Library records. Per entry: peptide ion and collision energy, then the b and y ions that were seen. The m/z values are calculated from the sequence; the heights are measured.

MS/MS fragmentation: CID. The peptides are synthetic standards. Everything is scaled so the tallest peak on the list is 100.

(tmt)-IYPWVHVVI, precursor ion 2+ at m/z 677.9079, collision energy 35
330.239; 9 <y3>
343.254; 7 <b1>
376.726; 11 <y6 2+>
467.298; 1 <y4>
506.318; 2 <b2>
513.292; 100 <b6 2+>
562.826; 35 <b7 2+>
603.370; 3 <b3>
612.361; 32 <b8 2+>
789.450; 1 <b4>
888.518; 6 <b5>
1012.561; 2 <y8>
1025.577; 31 <b6>

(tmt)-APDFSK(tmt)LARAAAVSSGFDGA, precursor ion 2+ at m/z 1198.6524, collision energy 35
513.287; 13 <b3>
640.257; 1 <y7>
660.355; 1 <b4>
747.387; 1 <b5>
758.456; 1 <b10 2+>
793.975; 5 <b11 2+>
829.493; 16 <b12 2+>
868.978; 1 <y16 2+>
879.027; 12 <b13 2+>
922.543; 6 <b14 2+>
942.512; 29 <y17 2+>
952.437; 1 <y11>
966.059; 6 <b15 2+>
994.570; 7 <b16 2+>
1000.026; 1 <y18 2+>
1048.552; 27 <y19 2+>
1068.104; 7 <b17 2+>
1104.645; 8 <b6>
1108.538; 5 <y12>
1125.618; 100 <b18 2+>
1154.129; 17 <b19 2+>
1179.575; 5 <y13>
1217.729; 2 <b7>
1288.767; 2 <b8>
1292.659; 4 <y14>
1444.868; 2 <b9>
1586.942; 4 <b11>
1649.917; 1 <y15>
1657.979; 1 <b12>
1736.949; 1 <y16>
1757.047; 4 <b13>
1884.018; 8 <y17>

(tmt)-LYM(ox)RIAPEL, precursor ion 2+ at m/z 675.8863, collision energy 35
261.145; 1 <y2>
343.254; 31 <b1>
358.197; 60 <y3>
405.231; 17 <b4 2+>
429.234; 18 <y4>
461.773; 11 <b5 2+>
497.291; 38 <b6 2+>
506.318; 15 <b2>
542.318; 1 <y5>
545.818; 12 <b7 2+>
610.339; 100 <b8 2+>
653.353; 9 <b3>
698.420; 4 <y6>
809.454; 4 <b4>
845.455; 5 <y7>
922.538; 8 <b5>
993.575; 44 <b6>
1008.518; 32 <y8>
1219.671; 1 <b8>

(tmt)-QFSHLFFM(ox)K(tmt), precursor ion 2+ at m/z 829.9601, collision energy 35
358.229; 50 <b1>
376.276; 50 <y1>
592.329; 50 <b3>
729.388; 100 <b4>
842.472; 100 <b5>
989.541; 50 <b6>

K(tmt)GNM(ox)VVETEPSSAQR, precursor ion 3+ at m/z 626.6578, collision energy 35
303.178; 2 <y2>
323.169; 7 <y6 2+>
338.686; 3 <b4 2+>
374.215; 6 <y3>
388.220; 9 <b5 2+>
415.287; 3 <b2>
437.755; 16 <b6 2+>
438.215; 10 <y8 2+>
461.247; 3 <y4>
502.736; 22 <y9 2+>
529.330; 2 <b3>
548.279; 4 <y5>
552.270; 17 <y10 2+>
601.804; 4 <y11 2+>
617.321; 77 <b9 2+>
645.331; 100 <y6>
665.847; 3 <b10 2+>
709.363; 4 <b11 2+>
752.879; 2 <b12 2+>
774.374; 11 <y7>
775.433; 6 <b5>
788.398; 3 <b13 2+>
852.427; 6 <b14 2+>
874.502; 3 <b6>
875.422; 15 <y8>
1003.544; 1 <b7>
1004.464; 14 <y9>
1103.533; 5 <y10>
1104.592; 3 <b8>
1233.635; 2 <b9>

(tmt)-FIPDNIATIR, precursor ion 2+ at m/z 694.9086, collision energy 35
287.190; 4 <y5 2+>
288.203; 6 <y2>
344.211; 2 <y6 2+>
377.239; 66 <b1>
389.251; 3 <y3>
401.725; 5 <y7 2+>
450.251; 2 <y8 2+>
460.288; 4 <y4>
490.323; 79 <b2>
506.793; 2 <y9 2+>
573.372; 5 <y5>
587.375; 2 <b3>
687.415; 61 <y6>
702.402; 40 <b4>
802.442; 6 <y7>
816.445; 13 <b5>
899.495; 100 <y8>
929.529; 9 <b6>
1000.567; 11 <b7>
1012.579; 26 <y9>
1101.614; 11 <b8>
1214.698; 10 <b9>

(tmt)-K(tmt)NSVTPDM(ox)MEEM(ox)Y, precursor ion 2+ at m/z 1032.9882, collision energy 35
329.117; 2 <y2>
458.159; 3 <y3>
587.202; 9 <y4>
600.853; 27 <b7 2+>
674.371; 5 <b8 2+>
701.471; 5 <b2>
739.891; 9 <b9 2+>
788.503; 10 <b3>
804.412; 25 <b10 2+>
865.278; 10 <y6>
868.934; 100 <b11 2+>
887.571; 43 <b4>
942.451; 47 <b12 2+>
980.305; 8 <y7>
988.619; 75 <b5>
1077.357; 23 <y8>
1178.405; 15 <y9>
1200.699; 41 <b7>
1347.734; 2 <b8>
1364.505; 1 <y11>
1478.548; 4 <y12>
1607.817; 4 <b10>
1736.860; 1 <b11>

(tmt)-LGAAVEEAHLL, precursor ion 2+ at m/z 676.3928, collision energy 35
343.254; 2 <b1>
382.245; 6 <y3>
400.276; 1 <b2>
453.282; 4 <y4>
471.313; 2 <b3>
542.350; 4 <b4>
554.303; 100 <b9 2+>
582.325; 4 <y5>
610.845; 38 <b10 2+>
641.418; 8 <b5>
711.367; 1 <y6>
770.461; 9 <b6>
899.504; 16 <b7>
952.510; 1 <y9>
970.541; 44 <b8>
1009.531; 2 <y10>
1107.600; 2 <b9>

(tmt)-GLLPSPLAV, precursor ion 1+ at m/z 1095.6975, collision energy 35
399.260; 9 <y4>
400.276; 34 <b2>
486.292; 1 <y5>
513.360; 100 <b3>
583.345; 15 <y6>
610.413; 5 <b4>
696.429; 9 <y7>
697.445; 55 <b5>
809.513; 1 <y8>
907.581; 52 <b7>
978.619; 64 <b8>

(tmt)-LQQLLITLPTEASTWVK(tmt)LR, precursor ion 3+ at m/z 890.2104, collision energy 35
288.203; 2 <y2>
323.234; 2 <y3 2+>
343.254; 12 <b1>
372.768; 2 <y4 2+>
465.808; 8 <y5 2+>
471.313; 15 <b2>
516.332; 8 <y6 2+>
559.848; 9 <y7 2+>
595.366; 41 <y8 2+>
599.371; 45 <b3>
645.461; 14 <y3>
659.888; 12 <y9 2+>
710.411; 8 <y10 2+>
712.456; 65 <b4>
744.529; 12 <y4>
758.938; 74 <y11 2+>
815.480; 26 <y12 2+>
825.540; 80 <b5>
866.004; 56 <y13 2+>
922.546; 32 <y14 2+>
930.609; 17 <y5>
938.624; 39 <b6>
979.088; 27 <y15 2+>
1031.656; 29 <y6>
1035.630; 18 <y16 2+>
1039.671; 36 <b7>
1099.659; 15 <y17 2+>
1118.688; 27 <y7>
1152.755; 20 <b8>
1163.688; 26 <y18 2+>
1189.725; 20 <y8>
1191.214; 17 <b17 2+>
1247.756; 32 <b18 2+>
1249.808; 9 <b9>
1318.768; 8 <y9>
1350.856; 5 <b10>
1419.816; 9 <y10>
1479.898; 3 <b11>
1516.869; 100 <y11>
1550.936; 3 <b12>
1629.953; 9 <y12>
1731.000; 9 <y13>
1844.084; 3 <y14>
1957.168; 2 <y15>

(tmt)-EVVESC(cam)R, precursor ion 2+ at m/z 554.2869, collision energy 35
175.119; 7 <y1>
276.116; 4 <y4 2+>
335.150; 5 <y2>
359.213; 39 <b1>
375.184; 1 <y6 2+>
422.182; 81 <y3>
458.281; 51 <b2>
557.350; 12 <b3>
650.293; 24 <y5>
686.392; 100 <b4>
749.361; 39 <y6>
773.424; 31 <b5>
933.455; 18 <b6>

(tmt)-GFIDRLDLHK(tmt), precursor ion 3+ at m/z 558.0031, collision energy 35
257.171; 3 <y2 2+>
287.192; 2 <b1>
313.713; 5 <y3 2+>
376.276; 29 <y1>
409.740; 13 <b5 2+>
427.768; 2 <y5 2+>
434.260; 3 <b2>
466.282; 2 <b6 2+>
505.819; 44 <y6 2+>
513.335; 19 <y2>
523.795; 100 <b7 2+>
547.344; 11 <b3>
580.337; 8 <b8 2+>
619.875; 2 <y8 2+>
626.419; 51 <y3>
648.867; 14 <b9 2+>
662.371; 27 <b4>
693.409; 5 <y9 2+>
741.446; 5 <y4>
854.530; 3 <y5>
1046.583; 2 <b7>

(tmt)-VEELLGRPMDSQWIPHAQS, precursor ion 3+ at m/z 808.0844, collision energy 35
442.204; 2 <y4>
458.281; 1 <b2>
513.811; 2 <b7 2+>
539.257; 22 <y5>
587.324; 2 <b3>
627.858; 1 <b9 2+>
652.341; 3 <y6>
685.371; 27 <b10 2+>
700.408; 2 <b4>
728.887; 2 <b11 2+>
776.870; 3 <y13 2+>
792.916; 13 <b12 2+>
813.492; 1 <b5>
885.956; 50 <b13 2+>
918.465; 1 <y16 2+>
942.498; 100 <b14 2+>
991.024; 2 <b15 2+>
1053.511; 4 <y9>
1059.554; 5 <b16 2+>
1095.072; 3 <b17 2+>

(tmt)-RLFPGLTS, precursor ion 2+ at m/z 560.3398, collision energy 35
207.098; 13 <y2>
320.182; 1 <y3>
372.242; 10 <b4 2+>
377.203; 2 <y4>
386.271; 14 <b1>
400.753; 37 <b5 2+>
457.295; 50 <b6 2+>
474.256; 39 <y5>
499.355; 57 <b2>
507.819; 100 <b7 2+>
621.324; 10 <y6>
646.424; 47 <b3>
734.408; 1 <y7>
743.477; 1 <b4>
800.498; 15 <b5>
913.582; 40 <b6>
1014.630; 2 <b7>